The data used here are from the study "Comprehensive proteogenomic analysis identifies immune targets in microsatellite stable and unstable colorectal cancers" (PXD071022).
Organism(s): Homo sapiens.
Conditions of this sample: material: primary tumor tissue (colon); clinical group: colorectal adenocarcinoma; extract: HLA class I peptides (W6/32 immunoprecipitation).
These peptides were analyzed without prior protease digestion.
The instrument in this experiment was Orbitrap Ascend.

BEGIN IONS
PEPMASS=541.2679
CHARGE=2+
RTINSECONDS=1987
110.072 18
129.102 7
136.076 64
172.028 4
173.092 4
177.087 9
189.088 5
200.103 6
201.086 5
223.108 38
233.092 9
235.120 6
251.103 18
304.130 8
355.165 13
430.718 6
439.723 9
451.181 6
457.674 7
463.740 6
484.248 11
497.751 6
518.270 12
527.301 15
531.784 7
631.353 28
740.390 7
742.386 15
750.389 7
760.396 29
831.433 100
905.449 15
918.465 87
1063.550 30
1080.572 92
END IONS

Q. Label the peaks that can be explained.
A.
177.087: y2 +SA
518.270: y5 +RNA
631.353: y6 +L
760.396: y7 +E
831.433: y8 +A
918.465: y9 +S
251.103: b2 +YS
451.181: b4 +AE
905.449: b8
742.386: y7-H2O
233.092: b2-H2O
304.130: b3-H2O
223.108: a2
173.092: internal AE-CO
201.086: internal AE
136.076: immonium Y

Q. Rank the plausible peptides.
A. YSAELRNASA
Match confidence: 99%

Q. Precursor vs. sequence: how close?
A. Taking 541.2673 as the calculated m/z, the error equals +1.2 ppm.